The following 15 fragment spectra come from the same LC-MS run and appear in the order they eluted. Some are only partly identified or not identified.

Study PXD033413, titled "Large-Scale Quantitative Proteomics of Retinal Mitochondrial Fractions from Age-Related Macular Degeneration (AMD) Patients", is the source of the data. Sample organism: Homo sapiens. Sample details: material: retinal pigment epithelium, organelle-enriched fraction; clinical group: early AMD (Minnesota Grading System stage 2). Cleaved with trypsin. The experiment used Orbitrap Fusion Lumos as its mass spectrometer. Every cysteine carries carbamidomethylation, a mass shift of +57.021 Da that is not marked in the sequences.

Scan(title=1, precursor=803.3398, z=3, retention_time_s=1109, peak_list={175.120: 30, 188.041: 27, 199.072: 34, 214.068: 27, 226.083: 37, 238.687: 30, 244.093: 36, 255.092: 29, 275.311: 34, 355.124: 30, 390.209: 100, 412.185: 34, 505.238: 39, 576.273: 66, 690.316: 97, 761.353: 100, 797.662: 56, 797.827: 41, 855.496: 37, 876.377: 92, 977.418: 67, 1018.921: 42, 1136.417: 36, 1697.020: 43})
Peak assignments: 175.12 (y1) | 390.21 (y4) | 505.24 (y5) | 576.27 (y6) | 690.32 (y7) | 761.35 (y8) | 876.38 (y9) | 977.42 (y10) | 244.09 (b2) | 226.08 (b2-H2O) | 355.12 (b3-H2O) | 797.66 (precursor-NH3(3+))
What it could be:
  ENEDGKEKEEENTDANADAGSR (good, 90%)
Formula: C92H146N30O46
Precursor error: -1.3 ppm
Order taken from the database: E1-N2, E3-N12, A19-S21

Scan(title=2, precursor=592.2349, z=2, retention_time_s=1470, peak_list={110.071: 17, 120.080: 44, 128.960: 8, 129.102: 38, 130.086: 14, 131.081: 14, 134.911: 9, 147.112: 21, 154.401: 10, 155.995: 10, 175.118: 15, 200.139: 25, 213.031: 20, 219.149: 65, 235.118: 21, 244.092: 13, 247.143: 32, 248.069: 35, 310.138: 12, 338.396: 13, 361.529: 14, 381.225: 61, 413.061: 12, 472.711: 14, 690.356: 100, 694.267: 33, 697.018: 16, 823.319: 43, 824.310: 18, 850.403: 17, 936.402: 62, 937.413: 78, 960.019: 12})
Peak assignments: 175.12 (y1) | 694.27 (y5) | 823.32 (y6) | 936.40 (y7) | 248.07 (b2)
What it could be:
  SCLENNCMR (firm, 99%)
Formula: C43H74N16O17S3
Precursor error: -2.3 ppm
Order taken from the database: S1-C2, N5-M8

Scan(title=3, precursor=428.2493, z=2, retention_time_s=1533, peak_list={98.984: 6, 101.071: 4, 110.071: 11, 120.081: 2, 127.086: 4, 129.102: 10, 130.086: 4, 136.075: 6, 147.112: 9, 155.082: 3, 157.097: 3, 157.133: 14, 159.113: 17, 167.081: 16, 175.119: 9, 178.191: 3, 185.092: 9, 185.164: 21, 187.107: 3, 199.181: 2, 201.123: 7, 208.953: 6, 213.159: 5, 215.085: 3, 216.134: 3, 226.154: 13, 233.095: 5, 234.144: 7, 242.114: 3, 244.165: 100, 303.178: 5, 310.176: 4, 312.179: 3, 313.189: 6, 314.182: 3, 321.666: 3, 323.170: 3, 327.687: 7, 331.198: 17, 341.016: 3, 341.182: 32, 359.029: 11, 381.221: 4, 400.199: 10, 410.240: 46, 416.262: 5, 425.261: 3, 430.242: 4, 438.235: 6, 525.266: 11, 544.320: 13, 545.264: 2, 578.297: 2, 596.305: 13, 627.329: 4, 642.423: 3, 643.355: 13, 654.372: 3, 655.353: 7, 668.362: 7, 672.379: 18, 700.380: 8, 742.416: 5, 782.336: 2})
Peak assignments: no assignments
What it could be: no peptide assigned

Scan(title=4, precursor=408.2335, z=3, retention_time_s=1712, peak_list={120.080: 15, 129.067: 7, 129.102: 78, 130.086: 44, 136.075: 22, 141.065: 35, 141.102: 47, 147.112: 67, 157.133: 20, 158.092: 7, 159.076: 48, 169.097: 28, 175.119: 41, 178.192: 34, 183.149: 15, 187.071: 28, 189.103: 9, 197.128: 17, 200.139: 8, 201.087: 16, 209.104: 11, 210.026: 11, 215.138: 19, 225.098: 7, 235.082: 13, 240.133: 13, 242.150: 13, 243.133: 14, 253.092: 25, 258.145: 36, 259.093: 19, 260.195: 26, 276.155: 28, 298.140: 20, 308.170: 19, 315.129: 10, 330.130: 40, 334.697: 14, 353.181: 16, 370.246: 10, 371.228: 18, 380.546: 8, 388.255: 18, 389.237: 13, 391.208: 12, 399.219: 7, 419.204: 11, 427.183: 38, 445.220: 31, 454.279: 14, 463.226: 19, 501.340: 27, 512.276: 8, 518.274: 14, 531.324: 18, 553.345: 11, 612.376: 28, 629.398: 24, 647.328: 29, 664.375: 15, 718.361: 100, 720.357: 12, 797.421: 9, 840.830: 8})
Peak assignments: no assignments
What it could be: not identified

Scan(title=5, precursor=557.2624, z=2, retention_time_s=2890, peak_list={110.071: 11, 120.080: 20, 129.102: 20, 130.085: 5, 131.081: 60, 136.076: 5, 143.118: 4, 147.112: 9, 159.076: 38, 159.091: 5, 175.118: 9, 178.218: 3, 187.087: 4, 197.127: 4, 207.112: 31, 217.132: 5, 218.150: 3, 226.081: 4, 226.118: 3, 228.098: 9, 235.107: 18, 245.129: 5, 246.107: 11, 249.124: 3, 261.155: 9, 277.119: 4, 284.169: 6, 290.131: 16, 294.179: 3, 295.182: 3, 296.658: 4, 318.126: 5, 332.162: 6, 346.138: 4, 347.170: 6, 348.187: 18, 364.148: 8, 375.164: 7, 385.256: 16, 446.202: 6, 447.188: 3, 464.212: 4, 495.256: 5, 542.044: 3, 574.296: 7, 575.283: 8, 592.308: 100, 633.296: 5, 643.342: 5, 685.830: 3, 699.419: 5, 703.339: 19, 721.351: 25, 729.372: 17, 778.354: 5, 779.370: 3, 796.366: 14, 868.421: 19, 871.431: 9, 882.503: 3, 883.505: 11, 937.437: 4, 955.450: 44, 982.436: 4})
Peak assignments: no assignments
What it could be: not identified

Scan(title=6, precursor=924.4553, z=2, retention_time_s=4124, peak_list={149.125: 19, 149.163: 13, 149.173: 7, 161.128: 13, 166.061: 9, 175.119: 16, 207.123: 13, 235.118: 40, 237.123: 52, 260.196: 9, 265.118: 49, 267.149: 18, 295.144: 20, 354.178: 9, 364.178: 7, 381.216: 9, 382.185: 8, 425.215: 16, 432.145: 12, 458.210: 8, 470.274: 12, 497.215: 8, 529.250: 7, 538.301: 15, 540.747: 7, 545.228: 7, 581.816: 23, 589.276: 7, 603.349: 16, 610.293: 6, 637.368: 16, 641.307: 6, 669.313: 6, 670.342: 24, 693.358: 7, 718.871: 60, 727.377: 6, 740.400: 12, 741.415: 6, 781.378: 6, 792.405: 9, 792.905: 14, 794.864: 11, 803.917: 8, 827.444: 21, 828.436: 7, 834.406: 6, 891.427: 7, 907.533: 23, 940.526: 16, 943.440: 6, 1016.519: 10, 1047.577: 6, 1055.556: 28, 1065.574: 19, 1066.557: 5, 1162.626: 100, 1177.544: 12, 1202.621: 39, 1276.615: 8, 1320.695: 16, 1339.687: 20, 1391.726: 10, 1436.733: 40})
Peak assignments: no assignments
What it could be: no peptide assigned
A peptide near this m/z would explain some peaks: FFYAGTPPAGLAADSHVK (2+), giving 295.14 (b2) | 458.21 (b3) | 470.27 (y4) | 727.38 (y7) | 1065.57 (y11) | 1162.63 (y12) | 1320.70 (y14) | 1391.73 (y15)

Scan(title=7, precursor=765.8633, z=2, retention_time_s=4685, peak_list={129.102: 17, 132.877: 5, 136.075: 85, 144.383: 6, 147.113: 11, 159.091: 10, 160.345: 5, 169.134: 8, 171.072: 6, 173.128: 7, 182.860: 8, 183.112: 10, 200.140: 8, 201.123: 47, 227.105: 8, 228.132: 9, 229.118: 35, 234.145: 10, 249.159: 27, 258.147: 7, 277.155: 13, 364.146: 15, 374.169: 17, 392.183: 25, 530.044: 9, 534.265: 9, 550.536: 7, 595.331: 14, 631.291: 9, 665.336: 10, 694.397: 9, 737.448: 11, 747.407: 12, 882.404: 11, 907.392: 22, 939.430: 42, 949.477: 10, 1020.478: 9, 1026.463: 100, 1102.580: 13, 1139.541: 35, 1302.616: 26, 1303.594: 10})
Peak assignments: 147.11 (y1) | 234.15 (y2) | 534.27 (y4) | 882.40 (y7) | 939.43 (y8) | 1026.46 (y9) | 1139.54 (y10) | 1302.62 (y11) | 229.12 (b2) | 392.18 (b3) | 129.10 (y1-H2O) | 631.29 (y5-NH3) | 374.17 (b3-H2O) | 201.12 (a2) | 249.16 (internal-YL-CO) | 258.15 (internal-LSG) | 277.16 (internal-YL) | 136.08 (imm Y) | 159.09 (imm W)
What it could be:
  EVYLSGSFNNWSK (firm, 99%)
Formula: C70H99N17O22
Precursor error: -2.0 ppm
Order taken from the database: E1-V2, S7-N9, N10-W11

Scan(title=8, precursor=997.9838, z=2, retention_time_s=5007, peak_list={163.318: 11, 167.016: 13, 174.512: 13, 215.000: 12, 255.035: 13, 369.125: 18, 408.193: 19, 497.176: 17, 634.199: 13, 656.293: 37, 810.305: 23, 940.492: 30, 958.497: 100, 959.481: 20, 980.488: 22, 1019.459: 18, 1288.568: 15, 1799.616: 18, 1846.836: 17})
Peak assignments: no assignments
What it could be: no peptide assigned

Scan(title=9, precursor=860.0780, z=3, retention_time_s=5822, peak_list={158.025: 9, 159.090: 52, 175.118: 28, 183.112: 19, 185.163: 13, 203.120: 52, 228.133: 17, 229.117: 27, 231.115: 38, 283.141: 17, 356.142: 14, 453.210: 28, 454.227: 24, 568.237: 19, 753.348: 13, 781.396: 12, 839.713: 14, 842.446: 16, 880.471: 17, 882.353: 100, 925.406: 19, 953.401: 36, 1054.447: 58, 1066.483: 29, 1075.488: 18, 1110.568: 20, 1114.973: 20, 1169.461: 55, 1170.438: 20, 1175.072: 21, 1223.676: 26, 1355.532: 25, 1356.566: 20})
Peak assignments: no assignments
What it could be: none found

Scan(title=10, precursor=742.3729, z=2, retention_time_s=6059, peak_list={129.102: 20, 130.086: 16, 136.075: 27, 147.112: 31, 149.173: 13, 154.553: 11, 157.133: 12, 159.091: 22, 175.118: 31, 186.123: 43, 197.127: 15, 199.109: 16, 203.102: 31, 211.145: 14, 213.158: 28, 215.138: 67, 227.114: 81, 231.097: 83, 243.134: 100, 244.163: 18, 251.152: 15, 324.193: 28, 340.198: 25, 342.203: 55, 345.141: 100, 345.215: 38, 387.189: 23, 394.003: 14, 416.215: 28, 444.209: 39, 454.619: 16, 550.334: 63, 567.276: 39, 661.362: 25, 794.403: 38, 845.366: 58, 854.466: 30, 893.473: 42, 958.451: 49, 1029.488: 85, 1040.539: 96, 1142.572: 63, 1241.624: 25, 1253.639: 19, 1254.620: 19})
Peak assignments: no assignments
What it could be: not identified
A peptide near this m/z would explain some peaks: ELVLALYDYQEK (2+), giving 147.11 (y1) | 243.13 (b2) | 342.20 (b3) | 567.28 (y4) | 845.37 (y6) | 958.45 (y7) | 1029.49 (y8) | 1142.57 (y9)

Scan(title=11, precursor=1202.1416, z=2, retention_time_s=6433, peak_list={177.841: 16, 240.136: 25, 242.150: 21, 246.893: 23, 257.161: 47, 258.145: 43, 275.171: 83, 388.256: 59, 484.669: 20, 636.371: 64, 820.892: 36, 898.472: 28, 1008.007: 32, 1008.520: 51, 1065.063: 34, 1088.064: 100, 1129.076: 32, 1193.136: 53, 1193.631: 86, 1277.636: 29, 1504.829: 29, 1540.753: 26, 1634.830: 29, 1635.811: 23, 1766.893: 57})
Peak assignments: no assignments
What it could be: no peptide assigned

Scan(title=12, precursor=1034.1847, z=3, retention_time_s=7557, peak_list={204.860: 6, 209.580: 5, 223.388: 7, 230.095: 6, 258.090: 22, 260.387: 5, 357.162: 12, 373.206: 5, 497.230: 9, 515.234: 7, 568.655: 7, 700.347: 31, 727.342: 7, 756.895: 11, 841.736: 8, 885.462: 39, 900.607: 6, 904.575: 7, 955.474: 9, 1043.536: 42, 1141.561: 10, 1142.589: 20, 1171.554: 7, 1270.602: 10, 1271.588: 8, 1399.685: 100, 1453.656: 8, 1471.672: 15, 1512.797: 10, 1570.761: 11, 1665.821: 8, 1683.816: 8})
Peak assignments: no assignments
What it could be: no reliable match

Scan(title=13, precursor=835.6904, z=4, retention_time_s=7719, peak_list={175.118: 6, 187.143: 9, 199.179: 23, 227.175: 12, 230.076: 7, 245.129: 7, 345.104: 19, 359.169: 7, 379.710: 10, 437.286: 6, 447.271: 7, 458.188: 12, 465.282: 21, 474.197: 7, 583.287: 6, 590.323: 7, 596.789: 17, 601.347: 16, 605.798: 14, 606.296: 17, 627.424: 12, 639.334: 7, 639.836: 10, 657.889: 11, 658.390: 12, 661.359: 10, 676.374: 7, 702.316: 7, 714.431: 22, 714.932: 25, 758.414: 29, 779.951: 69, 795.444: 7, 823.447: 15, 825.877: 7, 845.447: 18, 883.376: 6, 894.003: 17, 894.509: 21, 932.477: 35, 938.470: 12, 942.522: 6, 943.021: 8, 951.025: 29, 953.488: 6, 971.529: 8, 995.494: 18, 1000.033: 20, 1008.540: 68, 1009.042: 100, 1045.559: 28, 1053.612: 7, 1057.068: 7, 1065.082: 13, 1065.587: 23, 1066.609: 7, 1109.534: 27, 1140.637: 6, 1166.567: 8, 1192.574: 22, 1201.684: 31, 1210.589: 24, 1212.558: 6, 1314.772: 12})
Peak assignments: no assignments
What it could be: no confident match

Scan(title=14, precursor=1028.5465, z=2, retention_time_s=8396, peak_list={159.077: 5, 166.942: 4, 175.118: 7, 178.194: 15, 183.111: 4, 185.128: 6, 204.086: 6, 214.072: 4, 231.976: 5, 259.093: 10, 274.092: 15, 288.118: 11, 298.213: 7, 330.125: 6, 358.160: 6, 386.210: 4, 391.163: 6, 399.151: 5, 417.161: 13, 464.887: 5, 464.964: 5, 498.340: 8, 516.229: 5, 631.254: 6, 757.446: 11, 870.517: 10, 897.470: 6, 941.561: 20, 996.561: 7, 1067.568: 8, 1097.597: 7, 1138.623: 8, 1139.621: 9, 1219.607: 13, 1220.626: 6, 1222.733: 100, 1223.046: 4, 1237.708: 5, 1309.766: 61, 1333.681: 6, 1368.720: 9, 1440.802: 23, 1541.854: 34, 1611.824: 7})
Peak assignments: 897.47 (y9) | 996.56 (y10) | 1067.57 (y11) | 1138.62 (y12) | 1237.71 (y13) | 1368.72 (y14) | 1611.82 (y17) | 185.13 (b2) | 298.21 (b3) | 1139.62 (y12 M+1)
What it could be:
  ALIFGGEMVAAVAEVSGHLGK (good, 90%)
Formula: C92H150N24O27S
Precursor error: -1.9 ppm
Order taken from the database: A1-L2, G5-E7, A13-K21

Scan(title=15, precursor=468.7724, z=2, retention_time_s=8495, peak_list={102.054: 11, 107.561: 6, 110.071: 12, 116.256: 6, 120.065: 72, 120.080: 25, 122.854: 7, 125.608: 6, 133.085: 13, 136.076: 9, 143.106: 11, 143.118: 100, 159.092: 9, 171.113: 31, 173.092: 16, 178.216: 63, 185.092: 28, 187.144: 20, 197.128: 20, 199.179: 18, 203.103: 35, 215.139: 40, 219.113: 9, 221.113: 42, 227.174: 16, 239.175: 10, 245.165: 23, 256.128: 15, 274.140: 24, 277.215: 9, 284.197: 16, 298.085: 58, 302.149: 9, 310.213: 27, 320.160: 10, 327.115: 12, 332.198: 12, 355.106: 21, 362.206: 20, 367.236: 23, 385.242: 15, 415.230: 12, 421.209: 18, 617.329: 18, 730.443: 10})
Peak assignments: 120.07 (y1) | 221.11 (y2) | 171.11 (b2) | 284.20 (b3) | 385.24 (b4) | 102.05 (y1-H2O) | 203.10 (y2-H2O) | 274.14 (y3-H2O) | 421.21 (y4-H2O) | 367.24 (b4-H2O) | 143.12 (a2) | 173.09 (internal-AT) | 187.14 (internal-LT-CO) | 197.13 (internal-LT-H2O) | 199.18 (internal-LL-CO) | 215.14 (internal-LT) | 219.11 (internal-FA) | 227.17 (internal-LL) | 302.15 (internal-FAT-H2O) | 320.16 (internal-FAT) | 332.20 (internal-LFA) | 362.21 (internal-TLF) | 120.08 (imm F)
What it could be:
  GLLTLFATT (good, 85%)
Formula: C44H73N9O13
Precursor error: -2.7 ppm
Order taken from the database: G1-L2, L5-A7